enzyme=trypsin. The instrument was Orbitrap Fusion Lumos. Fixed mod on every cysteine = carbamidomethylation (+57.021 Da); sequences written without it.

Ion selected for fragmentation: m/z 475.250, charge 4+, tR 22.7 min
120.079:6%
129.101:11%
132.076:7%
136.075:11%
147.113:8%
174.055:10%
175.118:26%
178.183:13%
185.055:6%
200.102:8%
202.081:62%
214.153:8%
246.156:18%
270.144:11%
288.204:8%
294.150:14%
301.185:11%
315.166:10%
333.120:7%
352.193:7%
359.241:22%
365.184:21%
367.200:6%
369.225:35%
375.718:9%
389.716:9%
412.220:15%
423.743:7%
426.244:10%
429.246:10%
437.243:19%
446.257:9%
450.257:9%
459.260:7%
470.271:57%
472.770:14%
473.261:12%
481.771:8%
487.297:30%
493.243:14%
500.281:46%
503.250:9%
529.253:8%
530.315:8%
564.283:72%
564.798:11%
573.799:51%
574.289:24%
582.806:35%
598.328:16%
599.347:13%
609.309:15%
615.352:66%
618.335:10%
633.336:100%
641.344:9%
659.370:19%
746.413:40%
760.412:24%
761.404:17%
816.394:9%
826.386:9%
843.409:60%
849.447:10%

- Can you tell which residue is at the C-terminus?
  Residue: lysine (K).

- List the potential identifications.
  - QLKDHGVIASDAVAQAM(ox)K [0.99]

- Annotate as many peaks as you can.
  147.11 [y1], 214.15 [a2], 294.15 [y2], 301.19 [y3-CH4SO], 365.18 [y3], 389.72 [b7 2+], 429.25 [y4-CH4SO], 437.24 [b8-H2O 2+], 446.26 [b8 2+], 472.77 [b9-H2O 2+], 473.26 [b9-NH3 2+], 481.77 [b9 2+], 493.24 [y4], 500.28 [y5-CH4SO], 564.28 [y5], 573.80 [b11-H2O 2+], 574.29 [b11-NH3 2+], 582.81 [b11 2+], 609.31 [b12-H2O 2+], 618.34 [b12 2+], 633.34 [parent 3+], 760.41 [b7-H2O], 761.40 [b7-NH3]

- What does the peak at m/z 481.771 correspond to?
  The ion at m/z 481.771 is b9 2+, corresponding to the first 9 residues (QLKDHGVIA), charge 2+.